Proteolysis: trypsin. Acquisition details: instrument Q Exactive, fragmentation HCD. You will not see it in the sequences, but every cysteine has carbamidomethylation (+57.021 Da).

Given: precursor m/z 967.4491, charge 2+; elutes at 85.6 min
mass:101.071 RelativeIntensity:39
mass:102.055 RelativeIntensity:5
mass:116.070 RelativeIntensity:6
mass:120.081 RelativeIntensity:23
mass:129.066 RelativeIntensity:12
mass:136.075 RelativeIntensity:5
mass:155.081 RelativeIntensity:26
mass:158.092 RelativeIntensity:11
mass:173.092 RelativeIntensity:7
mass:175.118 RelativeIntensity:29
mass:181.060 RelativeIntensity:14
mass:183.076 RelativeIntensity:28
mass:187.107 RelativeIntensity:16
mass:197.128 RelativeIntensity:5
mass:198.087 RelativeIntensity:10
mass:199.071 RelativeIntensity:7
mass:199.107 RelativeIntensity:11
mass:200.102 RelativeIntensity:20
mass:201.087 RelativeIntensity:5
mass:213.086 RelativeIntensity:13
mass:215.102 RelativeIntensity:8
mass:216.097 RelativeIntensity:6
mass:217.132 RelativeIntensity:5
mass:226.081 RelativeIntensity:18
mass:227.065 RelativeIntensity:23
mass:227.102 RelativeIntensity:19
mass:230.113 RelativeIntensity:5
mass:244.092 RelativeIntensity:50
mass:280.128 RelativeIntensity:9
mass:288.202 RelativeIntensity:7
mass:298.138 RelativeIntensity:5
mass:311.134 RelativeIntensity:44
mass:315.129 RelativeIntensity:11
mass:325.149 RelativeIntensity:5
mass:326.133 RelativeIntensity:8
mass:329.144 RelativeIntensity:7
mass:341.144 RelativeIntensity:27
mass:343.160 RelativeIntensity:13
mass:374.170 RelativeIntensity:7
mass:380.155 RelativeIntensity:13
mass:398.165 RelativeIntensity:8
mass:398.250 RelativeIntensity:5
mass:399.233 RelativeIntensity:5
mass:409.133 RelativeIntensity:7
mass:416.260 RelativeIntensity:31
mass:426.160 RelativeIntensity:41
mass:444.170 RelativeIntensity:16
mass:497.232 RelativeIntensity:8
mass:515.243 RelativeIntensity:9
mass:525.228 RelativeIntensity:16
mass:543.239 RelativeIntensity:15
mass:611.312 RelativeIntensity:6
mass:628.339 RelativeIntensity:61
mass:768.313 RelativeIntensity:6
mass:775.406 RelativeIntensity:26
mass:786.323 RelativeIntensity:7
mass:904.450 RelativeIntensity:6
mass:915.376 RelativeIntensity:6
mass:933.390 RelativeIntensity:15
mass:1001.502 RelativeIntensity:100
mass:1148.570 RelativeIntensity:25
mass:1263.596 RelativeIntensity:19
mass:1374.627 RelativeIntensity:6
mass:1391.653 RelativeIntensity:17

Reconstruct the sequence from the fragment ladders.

At charge 2+, a precursor m/z of 967.4491 gives a neutral mass of 1932.884 Da.

The y ions, taken from the C-terminus, build up from water plus a proton (19.018):
y1 175.118: +156.100 = R
y2 288.202: +113.084 = L/I
y3 416.260: +128.058 = Q
y5 628.339: +212.079 = a gap that may be D + P (this step gives no order)
y6 775.406: +147.067 = F
y7 904.450: +129.044 = E
y8 1001.502: +97.052 = P
y9 1148.570: +147.068 = F
y10 1263.596: +115.026 = D
y11 1391.653: +128.057 = Q
The last y ion falls 542.24 short of MH+, which corresponds to a gap (residues unknown)

Stepping through the b ions from the N-terminus, beginning from a proton (1.007):
b2 201.087: +200.080 = a gap that may be A + E (this step gives no order)
b3 329.144: +128.057 = Q
b4 444.170: +115.026 = D
b5 543.239: +99.069 = V
b7 786.323: +243.084 = a gap that may be D + Q, or E + N, or G + W (this step gives no order)
b8 933.390: +147.067 = F

These singly charged ions give only part of the sequence: <200.080>QDVQDFPEF<212.079>QLR. I and L are not distinguished.

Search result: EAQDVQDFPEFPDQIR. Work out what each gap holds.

- EA: calculated 200.080, observed 200.080
- PD: calculated 212.080, observed 212.079
The peptide's calculated mass is 1932.885 Da.

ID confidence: high
Assigned peaks:
mz,ion
175.12,y1
288.20,y2
416.26,y3
628.34,y5
775.41,y6
904.45,y7
1001.50,y8
1148.57,y9
1263.60,y10
1391.65,y11
201.09,b2
329.14,b3
444.17,b4
543.24,b5
786.32,b7
933.39,b8
158.09,y1-NH3
398.25,y3-H2O
399.23,y3-NH3
611.31,y5-NH3
1374.63,y11-NH3
183.08,b2-H2O
311.13,b3-H2O
426.16,b4-H2O
525.23,b5-H2O
768.31,b7-H2O
915.38,b8-H2O
102.06,a1
173.09,a2
515.24,a5
187.11,internal DV-CO
199.11,internal PE-CO
200.10,internal AQ
213.09,internal PD
215.10,internal DV
216.10,internal QD-CO
227.10,internal PE
244.09,internal QD
315.13,internal AQD
341.14,internal PDQ
343.16,internal QDV
374.17,internal FPE
101.07,Imm-Q
120.08,Imm-F